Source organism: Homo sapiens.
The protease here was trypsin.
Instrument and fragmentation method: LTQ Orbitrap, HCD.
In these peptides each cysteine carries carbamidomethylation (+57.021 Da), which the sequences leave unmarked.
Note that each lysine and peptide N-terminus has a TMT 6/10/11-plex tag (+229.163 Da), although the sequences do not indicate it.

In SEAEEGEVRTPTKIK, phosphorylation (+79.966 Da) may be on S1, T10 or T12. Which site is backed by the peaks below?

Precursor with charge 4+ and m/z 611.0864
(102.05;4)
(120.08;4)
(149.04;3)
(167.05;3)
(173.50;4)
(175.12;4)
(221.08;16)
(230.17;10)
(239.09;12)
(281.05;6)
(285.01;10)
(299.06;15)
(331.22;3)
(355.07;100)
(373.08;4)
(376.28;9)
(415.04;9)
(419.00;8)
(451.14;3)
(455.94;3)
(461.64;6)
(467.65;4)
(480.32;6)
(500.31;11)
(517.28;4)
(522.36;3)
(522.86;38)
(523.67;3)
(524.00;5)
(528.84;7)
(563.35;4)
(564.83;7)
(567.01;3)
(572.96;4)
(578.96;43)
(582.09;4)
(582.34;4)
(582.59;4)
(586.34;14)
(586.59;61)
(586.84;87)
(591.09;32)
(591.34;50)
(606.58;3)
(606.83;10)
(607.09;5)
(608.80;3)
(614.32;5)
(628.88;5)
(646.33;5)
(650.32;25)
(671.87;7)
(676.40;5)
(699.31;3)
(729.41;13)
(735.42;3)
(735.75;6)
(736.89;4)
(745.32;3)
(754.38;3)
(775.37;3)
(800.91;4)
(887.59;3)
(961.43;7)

The peptide is SEAEEGEVRT(+79.97)PTKIK, with the modification on T10. Ion evidence (y5^2 at 522.86 and b10^2 at 699.31) fits T10, not T12. A modification at T10 accounts for b9^2 at 608.80, b4 at 646.33 and b7 at 961.43, whereas one at S1 does not.

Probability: 0.99
What each peak is:
- 102.05: imm. E
- 230.17: whole tag
- 376.28: y1
- 522.86: y5^2
- 586.59: parent-H3PO4^4
- 586.84: parent-H3PO4^4 13C
- 606.58: parent-H2O^4
- 606.83: parent-NH3^4
- 607.09: parent-NH3^4 13C
- 608.80: b9^2
- 646.33: b4
- 650.32: b10-H3PO4^2
- 699.31: b10^2
- 775.37: b5
- 961.43: b7